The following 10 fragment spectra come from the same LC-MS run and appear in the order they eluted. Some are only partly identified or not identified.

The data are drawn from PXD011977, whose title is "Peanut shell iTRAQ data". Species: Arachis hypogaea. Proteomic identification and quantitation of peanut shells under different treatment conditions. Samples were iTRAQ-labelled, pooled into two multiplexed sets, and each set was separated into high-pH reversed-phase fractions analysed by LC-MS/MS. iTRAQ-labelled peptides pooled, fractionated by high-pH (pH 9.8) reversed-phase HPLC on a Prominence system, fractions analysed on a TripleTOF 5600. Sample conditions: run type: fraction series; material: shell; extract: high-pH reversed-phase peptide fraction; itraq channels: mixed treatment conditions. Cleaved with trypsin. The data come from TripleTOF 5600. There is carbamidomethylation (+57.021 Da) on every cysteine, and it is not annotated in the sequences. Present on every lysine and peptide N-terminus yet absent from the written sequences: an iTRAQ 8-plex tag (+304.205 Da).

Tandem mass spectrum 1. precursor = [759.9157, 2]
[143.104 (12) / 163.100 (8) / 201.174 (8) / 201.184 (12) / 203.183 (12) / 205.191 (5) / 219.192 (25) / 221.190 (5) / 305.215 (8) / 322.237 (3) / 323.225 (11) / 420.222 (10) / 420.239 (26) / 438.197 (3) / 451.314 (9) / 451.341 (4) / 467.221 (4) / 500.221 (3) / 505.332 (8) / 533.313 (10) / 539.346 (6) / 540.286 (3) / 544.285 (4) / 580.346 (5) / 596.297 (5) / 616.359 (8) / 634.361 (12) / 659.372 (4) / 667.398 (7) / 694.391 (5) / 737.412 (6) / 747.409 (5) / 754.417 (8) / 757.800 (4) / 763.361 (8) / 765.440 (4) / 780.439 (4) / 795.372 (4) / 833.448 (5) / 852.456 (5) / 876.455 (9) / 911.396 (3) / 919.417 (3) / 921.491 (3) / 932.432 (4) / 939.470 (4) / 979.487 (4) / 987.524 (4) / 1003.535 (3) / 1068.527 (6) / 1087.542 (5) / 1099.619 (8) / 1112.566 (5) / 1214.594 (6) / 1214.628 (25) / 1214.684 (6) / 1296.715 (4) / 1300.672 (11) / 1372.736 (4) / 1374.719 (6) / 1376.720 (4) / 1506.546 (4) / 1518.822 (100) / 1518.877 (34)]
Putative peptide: DLTMSSEK 0.99
Calculated mass: 1517.8221 Da
Annotated peaks:
* 420.239 = b1
* 451.314 = y1
* 505.332 = a2
* 533.313 = b2
* 616.359 = b3-H2O
* 634.361 = b3
* 667.398 = y3
* 737.412 = y4-NH3
* 747.409 = b4-H2O
* 754.417 = y4
* 852.456 = b5
* 939.470 = b6
* 1068.527 = b7
* 1099.619 = y7
* 1518.822 = precursor

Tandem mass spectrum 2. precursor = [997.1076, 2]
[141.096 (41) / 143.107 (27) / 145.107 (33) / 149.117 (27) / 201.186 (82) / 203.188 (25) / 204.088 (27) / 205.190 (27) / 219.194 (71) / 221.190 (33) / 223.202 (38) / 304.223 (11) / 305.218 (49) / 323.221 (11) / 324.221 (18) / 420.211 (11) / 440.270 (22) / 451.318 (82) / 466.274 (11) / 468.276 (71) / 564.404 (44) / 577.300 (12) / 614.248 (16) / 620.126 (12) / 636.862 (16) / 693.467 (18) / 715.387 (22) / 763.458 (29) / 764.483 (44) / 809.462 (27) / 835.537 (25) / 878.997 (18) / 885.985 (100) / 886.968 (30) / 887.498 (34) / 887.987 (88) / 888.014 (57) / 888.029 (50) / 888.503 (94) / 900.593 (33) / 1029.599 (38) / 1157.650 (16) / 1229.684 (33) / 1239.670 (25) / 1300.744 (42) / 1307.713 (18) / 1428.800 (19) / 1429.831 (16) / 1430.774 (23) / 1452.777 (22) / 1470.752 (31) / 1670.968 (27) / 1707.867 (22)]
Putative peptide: YKEEAAELK 0.99
Calculated mass: 1992.1660 Da
Annotated peaks:
* 451.318 = y1
* 468.276 = b1
* 564.404 = y2
* 715.387 = b7++
* 763.458 = y8++
* 764.483 = y4
* 900.593 = b2
* 1029.599 = b3
* 1229.684 = b5
* 1300.744 = b6

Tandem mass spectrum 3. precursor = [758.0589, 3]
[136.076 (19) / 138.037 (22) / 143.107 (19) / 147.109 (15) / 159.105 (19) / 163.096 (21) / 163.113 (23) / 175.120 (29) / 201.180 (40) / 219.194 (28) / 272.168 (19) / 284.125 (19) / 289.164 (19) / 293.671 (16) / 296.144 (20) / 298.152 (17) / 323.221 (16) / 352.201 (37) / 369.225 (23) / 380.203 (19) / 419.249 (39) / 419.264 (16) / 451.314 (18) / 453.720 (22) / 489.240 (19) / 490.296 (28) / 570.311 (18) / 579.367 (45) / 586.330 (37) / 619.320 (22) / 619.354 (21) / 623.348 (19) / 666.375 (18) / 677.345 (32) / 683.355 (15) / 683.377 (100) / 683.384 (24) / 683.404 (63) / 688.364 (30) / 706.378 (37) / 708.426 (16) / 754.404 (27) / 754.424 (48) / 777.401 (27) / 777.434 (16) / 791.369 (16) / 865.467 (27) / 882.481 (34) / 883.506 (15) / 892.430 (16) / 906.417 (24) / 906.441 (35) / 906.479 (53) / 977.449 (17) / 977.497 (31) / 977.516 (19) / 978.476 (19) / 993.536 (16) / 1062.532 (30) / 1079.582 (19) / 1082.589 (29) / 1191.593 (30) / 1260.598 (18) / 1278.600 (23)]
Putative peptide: NEENTTSISGNIEPLPPR 0.99
Calculated mass: 2271.1650 Da
Annotated peaks:
* 175.120 = y1
* 272.168 = y2
* 352.201 = y3-NH3
* 369.225 = y3
* 419.249 = b1
* 579.367 = y5
* 677.345 = b3
* 791.369 = b4
* 892.430 = b5
* 1079.582 = y10

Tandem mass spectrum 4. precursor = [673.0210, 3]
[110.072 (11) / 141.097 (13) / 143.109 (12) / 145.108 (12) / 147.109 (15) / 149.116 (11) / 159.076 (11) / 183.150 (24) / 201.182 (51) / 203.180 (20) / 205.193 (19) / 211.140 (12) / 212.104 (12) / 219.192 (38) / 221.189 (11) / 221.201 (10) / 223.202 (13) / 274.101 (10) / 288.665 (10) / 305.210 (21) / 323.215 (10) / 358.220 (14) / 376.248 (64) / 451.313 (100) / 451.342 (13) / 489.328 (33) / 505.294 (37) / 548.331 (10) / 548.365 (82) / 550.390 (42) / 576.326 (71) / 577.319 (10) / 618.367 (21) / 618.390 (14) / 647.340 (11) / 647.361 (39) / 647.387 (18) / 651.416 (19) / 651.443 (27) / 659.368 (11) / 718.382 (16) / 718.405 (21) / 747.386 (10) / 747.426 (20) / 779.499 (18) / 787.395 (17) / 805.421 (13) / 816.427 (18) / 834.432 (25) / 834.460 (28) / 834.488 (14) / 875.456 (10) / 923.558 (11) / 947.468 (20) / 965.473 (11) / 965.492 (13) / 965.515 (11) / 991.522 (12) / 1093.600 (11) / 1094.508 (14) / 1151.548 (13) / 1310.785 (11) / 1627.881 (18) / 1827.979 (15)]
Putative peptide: AIEESMEGSGATVK 0.99
Calculated mass: 2016.0659 Da
Annotated peaks:
* 376.248 = b1
* 451.313 = y1
* 489.328 = b2
* 550.390 = y2
* 618.367 = b3
* 651.443 = y3
* 747.426 = b4
* 779.499 = y5
* 816.427 = b5-H2O
* 834.460 = b5
* 923.558 = y7
* 947.468 = b6-H2O
* 965.492 = b6
* 1151.548 = b8

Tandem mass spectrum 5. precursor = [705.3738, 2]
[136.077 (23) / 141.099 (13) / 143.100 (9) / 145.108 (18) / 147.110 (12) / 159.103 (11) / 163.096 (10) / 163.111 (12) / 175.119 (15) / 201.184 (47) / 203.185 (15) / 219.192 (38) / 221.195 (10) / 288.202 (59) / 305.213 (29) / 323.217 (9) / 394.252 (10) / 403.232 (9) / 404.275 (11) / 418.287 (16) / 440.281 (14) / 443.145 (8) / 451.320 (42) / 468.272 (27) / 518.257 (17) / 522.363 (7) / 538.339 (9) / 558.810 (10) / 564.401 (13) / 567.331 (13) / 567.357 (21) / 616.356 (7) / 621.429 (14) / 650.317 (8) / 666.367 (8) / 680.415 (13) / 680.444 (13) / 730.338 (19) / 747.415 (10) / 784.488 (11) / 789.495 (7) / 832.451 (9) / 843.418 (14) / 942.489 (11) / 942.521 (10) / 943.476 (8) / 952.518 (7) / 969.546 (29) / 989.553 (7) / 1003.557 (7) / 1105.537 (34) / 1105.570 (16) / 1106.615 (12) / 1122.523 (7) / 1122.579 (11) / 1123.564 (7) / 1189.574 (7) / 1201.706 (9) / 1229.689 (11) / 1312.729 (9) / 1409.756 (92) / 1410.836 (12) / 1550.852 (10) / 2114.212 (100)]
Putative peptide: YVLPDDDLR 0.99
Calculated mass: 1408.7505 Da
Annotated peaks:
* 136.077 = immonium Y
* 175.119 = y1
* 288.202 = y2
* 305.213 = tag ion
* 403.232 = y3
* 440.281 = a1
* 468.272 = b1
* 518.257 = y4
* 730.338 = y6
* 843.418 = y7
* 942.489 = y8
* 1122.579 = b7
* 1409.756 = precursor

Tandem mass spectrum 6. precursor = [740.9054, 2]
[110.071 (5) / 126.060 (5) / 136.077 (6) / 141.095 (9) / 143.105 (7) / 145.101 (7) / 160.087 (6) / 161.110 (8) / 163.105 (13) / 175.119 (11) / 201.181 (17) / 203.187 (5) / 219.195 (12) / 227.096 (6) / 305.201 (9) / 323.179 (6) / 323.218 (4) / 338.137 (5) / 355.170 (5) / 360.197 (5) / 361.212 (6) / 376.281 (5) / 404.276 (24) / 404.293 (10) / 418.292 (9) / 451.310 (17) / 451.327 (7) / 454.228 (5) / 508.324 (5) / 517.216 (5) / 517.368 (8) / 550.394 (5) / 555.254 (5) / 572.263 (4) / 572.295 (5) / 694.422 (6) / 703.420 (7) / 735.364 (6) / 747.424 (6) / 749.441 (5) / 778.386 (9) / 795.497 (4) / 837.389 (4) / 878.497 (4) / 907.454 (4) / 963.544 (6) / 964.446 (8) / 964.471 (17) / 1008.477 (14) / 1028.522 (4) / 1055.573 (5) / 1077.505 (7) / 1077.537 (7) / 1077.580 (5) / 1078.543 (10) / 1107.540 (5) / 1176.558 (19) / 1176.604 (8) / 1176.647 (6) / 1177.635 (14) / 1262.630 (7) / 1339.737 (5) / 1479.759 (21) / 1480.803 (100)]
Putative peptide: VLGESAGSMLGR 0.90
Calculated mass: 1479.8022 Da
Annotated peaks:
* 175.119 = y1
* 376.281 = a1
* 404.276 = b1
* 454.228 = y9++
* 517.368 = b2
* 703.420 = b4
* 778.386 = y8
* 964.446 = y10
* 1077.537 = y11
* 1480.803 = precursor

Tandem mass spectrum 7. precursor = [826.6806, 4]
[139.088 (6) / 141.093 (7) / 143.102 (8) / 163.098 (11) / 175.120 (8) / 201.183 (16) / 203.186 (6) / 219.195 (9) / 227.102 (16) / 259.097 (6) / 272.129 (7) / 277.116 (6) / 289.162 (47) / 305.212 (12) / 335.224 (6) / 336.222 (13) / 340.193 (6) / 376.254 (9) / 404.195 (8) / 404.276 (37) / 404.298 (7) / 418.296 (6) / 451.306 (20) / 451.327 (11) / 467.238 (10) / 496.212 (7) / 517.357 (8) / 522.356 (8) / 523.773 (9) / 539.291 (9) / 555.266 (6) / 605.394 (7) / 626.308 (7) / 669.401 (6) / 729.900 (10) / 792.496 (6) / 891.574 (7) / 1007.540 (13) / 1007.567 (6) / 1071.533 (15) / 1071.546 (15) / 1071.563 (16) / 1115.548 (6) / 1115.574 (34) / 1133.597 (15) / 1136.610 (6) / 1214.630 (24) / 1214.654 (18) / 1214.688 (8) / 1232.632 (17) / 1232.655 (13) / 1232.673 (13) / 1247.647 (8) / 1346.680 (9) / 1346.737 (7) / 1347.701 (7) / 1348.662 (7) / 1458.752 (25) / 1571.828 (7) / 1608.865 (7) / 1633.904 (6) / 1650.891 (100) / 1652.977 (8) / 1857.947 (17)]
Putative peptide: AYHEQLSVPEITNAVFEPSSMM[+15.9949]AK 0.75; AYHEQLSVPEITNAVFEPSSM[+15.9949]MAK 0.10
Annotated peaks for the first candidate:
* 305.212 = tag ion
* 376.254 = b1
* 467.238 = b5++
* 522.356 = y2
* 523.773 = b6++
* 605.394 = y3-CH4SO
* 669.401 = y3
* 1071.546 = y7
* 1115.574 = b7-H2O
* 1133.597 = b7
* 1214.654 = b8-H2O
* 1232.655 = b8
* 1458.752 = b10
* 1571.828 = b11
* 1857.947 = b14

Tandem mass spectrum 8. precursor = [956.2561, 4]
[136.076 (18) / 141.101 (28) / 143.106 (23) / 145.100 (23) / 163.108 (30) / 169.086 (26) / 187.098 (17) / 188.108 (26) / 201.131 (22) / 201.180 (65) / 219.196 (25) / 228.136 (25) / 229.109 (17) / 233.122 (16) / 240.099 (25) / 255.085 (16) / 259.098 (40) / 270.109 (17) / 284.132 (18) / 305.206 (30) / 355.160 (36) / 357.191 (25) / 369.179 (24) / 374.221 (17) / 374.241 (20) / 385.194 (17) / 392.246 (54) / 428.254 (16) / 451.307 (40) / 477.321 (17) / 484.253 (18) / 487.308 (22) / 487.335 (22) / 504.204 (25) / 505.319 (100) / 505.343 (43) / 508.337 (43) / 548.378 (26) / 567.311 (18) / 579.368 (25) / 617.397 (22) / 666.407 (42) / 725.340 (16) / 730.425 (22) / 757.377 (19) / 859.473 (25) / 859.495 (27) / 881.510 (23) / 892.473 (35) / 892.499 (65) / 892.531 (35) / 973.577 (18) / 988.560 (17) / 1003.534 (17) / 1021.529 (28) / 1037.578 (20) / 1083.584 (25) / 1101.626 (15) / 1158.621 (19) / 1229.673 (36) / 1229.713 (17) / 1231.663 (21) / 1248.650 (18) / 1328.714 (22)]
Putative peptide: SIPQEIEGAVEQGETVSDVSDVQVEPESAGK 0.90
Calculated mass: 3820.9316 Da
Annotated peaks:
* 355.160 = internal PQE
* 392.246 = b1
* 451.307 = y1
* 477.321 = a2
* 487.308 = b2-H2O
* 505.319 = b2
* 508.337 = y2
* 579.368 = y3
* 666.407 = y4
* 730.425 = b4
* 859.473 = b5
* 892.499 = y6
* 1003.534 = y7-H2O
* 1021.529 = y7
* 1083.584 = b7-H2O
* 1101.626 = b7
* 1158.621 = b8
* 1229.673 = b9
* 1231.663 = y9-NH3
* 1248.650 = y9
* 1328.714 = b10

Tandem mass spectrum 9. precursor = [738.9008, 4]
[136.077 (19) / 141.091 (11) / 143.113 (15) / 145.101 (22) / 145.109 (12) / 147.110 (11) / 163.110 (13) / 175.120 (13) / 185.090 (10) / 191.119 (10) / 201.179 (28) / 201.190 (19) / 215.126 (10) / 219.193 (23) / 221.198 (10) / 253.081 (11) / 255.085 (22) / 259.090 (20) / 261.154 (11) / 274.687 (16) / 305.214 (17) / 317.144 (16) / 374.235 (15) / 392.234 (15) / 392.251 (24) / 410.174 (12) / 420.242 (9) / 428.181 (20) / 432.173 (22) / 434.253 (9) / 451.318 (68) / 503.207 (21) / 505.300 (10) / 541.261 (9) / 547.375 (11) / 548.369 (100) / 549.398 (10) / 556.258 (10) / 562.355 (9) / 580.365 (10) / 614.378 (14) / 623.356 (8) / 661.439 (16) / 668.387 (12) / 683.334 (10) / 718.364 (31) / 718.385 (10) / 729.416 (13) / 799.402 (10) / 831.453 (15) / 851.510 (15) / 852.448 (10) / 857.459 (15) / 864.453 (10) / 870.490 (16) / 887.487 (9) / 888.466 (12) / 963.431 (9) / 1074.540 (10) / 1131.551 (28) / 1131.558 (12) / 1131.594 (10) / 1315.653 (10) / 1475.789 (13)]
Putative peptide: SPNDIGADGIAFFIAAPDSQIPK 0.90
Calculated mass: 2951.5854 Da
Annotated peaks:
* 274.687 = y2++
* 305.214 = tag ion
* 392.251 = b1
* 451.318 = y1
* 541.261 = internal PDSQI
* 548.369 = y2
* 718.364 = b4
* 831.453 = b5
* 888.466 = b6
* 1074.540 = b8
* 1131.558 = b9

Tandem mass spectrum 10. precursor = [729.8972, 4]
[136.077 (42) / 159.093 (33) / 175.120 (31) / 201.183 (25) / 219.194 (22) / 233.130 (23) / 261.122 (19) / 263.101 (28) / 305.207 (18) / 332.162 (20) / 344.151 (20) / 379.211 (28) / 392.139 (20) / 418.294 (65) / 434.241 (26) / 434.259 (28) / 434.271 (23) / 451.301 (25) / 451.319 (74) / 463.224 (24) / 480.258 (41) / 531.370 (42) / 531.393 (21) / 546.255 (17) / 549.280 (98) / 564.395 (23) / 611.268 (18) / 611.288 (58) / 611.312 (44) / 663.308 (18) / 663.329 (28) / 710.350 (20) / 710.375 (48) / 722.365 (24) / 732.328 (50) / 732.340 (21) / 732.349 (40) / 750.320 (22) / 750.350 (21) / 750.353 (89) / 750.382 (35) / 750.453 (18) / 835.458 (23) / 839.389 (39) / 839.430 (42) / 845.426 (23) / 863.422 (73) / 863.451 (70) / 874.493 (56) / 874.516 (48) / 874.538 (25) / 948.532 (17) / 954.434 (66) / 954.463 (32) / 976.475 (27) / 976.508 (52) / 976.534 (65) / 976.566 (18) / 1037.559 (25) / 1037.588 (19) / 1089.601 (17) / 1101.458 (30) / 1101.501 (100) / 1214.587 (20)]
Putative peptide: LIVEDYPYAVDGLDIWDAIK 0.90
Calculated mass: 2915.5782 Da
Annotated peaks:
* 136.077 = immonium Y
* 159.093 = immonium W
* 418.294 = b1
* 451.319 = y1
* 531.370 = b2
* 564.395 = y2
* 750.453 = y4
* 874.516 = b5
* 1037.588 = b6
Looks chimeric with: ENDSLLIFDEVMTGFR [z=3] - y5 611.288, b4 750.353, y8 954.434, b7 1089.601, y9 1101.501, y10 1214.587